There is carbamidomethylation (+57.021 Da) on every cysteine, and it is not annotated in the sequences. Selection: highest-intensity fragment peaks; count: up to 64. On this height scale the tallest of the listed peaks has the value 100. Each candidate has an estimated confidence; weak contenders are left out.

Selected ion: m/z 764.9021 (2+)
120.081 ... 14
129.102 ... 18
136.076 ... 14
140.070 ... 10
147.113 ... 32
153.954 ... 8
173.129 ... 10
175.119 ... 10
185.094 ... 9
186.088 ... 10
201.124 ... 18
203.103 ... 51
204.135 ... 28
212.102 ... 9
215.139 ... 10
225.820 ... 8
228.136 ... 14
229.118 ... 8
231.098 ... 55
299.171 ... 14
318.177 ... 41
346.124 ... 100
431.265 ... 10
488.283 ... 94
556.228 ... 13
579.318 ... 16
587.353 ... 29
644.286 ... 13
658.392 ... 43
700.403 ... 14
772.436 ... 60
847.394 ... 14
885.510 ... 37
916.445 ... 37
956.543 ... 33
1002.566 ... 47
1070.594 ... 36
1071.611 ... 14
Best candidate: TEDLNALNAVGLNGK (prob. 0.99)
Mods: none
Mass error: +0.2 ppm
Explained intensity: 76%
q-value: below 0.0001
Source protein: Quinolinate synthase, chloroplastic (LOC101246910, A0A3Q7FPY3)
Residues: 191-205
Residues whose order the peaks leave open: T1-E2
Annotation:
- 129.102: y1-H2O+
- 147.113: y1+
- 186.088: internal-NA
- 201.124: internal-DL-CO
- 203.103: a2+
- 204.135: y2+
- 228.136: internal-LN
- 229.118: internal-DL
- 231.098: b2+
- 299.171: internal-LNA
- 318.177: y3+
- 346.124: b3+
- 431.265: y4+
- 488.283: y5+
- 556.228: b5-NH3+
- 587.353: y6+
- 644.286: b6+
- 658.392: y7+
- 772.436: y8+
- 885.510: y9+
- 956.543: y10+
- 1070.594: y11+

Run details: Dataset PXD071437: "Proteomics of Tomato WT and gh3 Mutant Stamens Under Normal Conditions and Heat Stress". Species of origin: Solanum lycopersicum. Recorded for this sample: strain: Micro-Tom; material: stamens from 10 mm floral buds. The enzyme used for digestion was trypsin. Which instrument? Q Exactive.